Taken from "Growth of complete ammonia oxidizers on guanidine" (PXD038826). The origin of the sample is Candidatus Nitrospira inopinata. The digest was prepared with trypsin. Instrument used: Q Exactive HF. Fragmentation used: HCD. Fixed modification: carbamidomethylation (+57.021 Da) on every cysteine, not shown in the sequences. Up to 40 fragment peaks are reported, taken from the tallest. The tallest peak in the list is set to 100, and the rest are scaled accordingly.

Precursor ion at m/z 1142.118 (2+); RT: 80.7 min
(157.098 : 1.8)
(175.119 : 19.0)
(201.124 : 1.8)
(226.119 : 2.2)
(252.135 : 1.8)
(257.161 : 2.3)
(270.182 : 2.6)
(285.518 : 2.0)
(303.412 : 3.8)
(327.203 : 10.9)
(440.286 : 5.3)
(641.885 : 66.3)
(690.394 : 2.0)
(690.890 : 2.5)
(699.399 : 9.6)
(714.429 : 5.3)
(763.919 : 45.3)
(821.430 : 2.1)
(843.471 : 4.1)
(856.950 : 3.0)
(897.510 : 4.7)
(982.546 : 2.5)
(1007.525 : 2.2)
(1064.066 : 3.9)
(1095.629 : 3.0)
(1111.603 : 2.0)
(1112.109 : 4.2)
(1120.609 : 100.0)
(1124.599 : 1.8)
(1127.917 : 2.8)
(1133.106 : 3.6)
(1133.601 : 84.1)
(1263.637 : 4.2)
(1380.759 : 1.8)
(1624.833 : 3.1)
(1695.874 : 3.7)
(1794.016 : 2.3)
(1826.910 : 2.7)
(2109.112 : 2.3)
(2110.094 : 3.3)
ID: [Carbamyl]-LIGLMADEDAVIREAAAGAVVR (prob. 0.90)
Calculated mass: 2282.2053 Da
Share of listed intensity explained: 69%
Bond coverage: 12 of 21
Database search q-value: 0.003
Protein: HEAT repeat domain-containing protein (NITINOP_0142, A0A0S4KPL4)
Residues: 43-64
Protein's organism: Candidatus Nitrospira
Order not fixed by the main ion series: A10-R13, A15-V21
Fragment matches:
175.119 y_1
714.429 y_8
843.471 y_9
641.885 y_13²⁺
699.399 y_14²⁺
763.919 y_15²⁺
821.430 y_16²⁺
856.950 y_17²⁺
1007.525 y_20²⁺
1064.066 y_21²⁺
157.098 b_1
270.182 b_2
327.203 b_3
440.286 b_4
2109.112 b_21
257.161 y_2-NH3
982.546 y_10-NH3
1095.629 y_11-NH3
1380.759 y_14-NH3
690.394 y_14-H2O²⁺
690.890 y_14-NH3²⁺
1624.833 y_16-NH3
1695.874 y_17-NH3
1826.910 y_18-NH3
2110.094 y_21-NH3
1133.106 precursor-H2O²⁺
1133.601 precursor-NH3²⁺